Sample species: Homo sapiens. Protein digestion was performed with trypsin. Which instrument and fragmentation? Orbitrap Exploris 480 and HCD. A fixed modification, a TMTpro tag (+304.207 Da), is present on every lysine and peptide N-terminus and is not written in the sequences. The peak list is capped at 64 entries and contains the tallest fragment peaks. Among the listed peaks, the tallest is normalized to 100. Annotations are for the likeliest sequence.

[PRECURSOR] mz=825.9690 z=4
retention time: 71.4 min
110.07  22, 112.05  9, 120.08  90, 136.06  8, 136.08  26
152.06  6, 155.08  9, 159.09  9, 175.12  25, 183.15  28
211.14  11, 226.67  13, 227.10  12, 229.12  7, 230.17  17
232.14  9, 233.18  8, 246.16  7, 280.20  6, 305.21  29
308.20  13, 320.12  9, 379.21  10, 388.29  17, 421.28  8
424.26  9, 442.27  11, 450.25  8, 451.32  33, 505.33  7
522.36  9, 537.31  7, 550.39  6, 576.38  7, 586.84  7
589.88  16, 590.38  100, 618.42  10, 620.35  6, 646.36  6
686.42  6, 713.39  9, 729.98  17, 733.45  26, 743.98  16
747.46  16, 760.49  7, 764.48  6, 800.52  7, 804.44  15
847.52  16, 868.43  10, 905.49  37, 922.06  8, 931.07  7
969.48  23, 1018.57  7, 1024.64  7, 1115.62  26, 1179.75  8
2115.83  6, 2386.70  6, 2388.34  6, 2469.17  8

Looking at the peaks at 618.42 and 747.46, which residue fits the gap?
Gap 129.04: glutamate (E), residue mass 129.04.

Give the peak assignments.
mz,ion
590.38,b5++
120.08,immonium F
905.49,y9-CH4SO
305.21,tag ion
1115.62,y11-CH4SO
175.12,y1
969.48,y9
747.46,b4
743.98,b8++
804.44,y8-CH4SO
308.20,int PPI
868.43,y8
379.21,y3
618.42,b3
922.06,b12-H2O++
450.25,y4
421.28,int PPIL
1179.75,b5
931.07,b12++
1018.57,y10-CH4SO
505.33,b2
800.52,b9++
646.36,y6-CH4SO

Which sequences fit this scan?
SLIEKPPILSSSFNPITGTM[Oxidation]LAGFR
Confidence in the match: 0.99

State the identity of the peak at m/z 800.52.
It is b9++ at m/z 800.52: the first 9 residues (SLIEKPPIL), charge 2+.

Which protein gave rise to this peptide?
Mediator of RNA polymerase II transcription subunit 19 (MED19, A0JLT2), residues 129 to 153.

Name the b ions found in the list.
b2, b3, b4, b5, b8, b9 and b12.

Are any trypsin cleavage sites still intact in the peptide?
Missed sites: 0.